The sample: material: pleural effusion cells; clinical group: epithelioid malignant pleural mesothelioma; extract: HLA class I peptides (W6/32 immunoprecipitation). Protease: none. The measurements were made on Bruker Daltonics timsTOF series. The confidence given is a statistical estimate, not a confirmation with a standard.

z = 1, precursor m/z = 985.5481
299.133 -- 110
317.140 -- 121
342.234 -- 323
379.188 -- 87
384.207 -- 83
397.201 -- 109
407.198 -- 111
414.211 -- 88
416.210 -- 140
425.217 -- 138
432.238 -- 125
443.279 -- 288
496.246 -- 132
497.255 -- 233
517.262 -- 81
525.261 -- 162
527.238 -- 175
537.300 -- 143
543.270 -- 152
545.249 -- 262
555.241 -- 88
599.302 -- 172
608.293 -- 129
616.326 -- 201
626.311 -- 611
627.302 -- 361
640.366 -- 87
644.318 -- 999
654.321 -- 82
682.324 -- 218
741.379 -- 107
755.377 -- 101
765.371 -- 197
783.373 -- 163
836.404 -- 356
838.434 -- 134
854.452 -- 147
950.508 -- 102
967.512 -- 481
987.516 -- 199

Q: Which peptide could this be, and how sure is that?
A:
1. EVVSQTPLL (confident, 98%)

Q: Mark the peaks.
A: {"644.318": "b6", "626.311": "b6-H2O", "342.234": "y3", "443.279": "y4", "616.326": "a6", "525.261": "b5-H2O", "543.270": "b5", "854.452": "b8", "416.210": "int VSQT", "317.140": "int SQT", "299.133": "int SQT-H2O", "397.201": "b4-H2O"}

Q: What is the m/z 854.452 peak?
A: The peak at m/z 854.452 belongs to b8, i.e. the first 8 residues (EVVSQTPL), charge 1+.

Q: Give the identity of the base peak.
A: The peak at m/z 644.318 is the ion b6, which here means the first 6 residues (EVVSQT), charge 1+.

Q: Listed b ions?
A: b5, b6 and b8.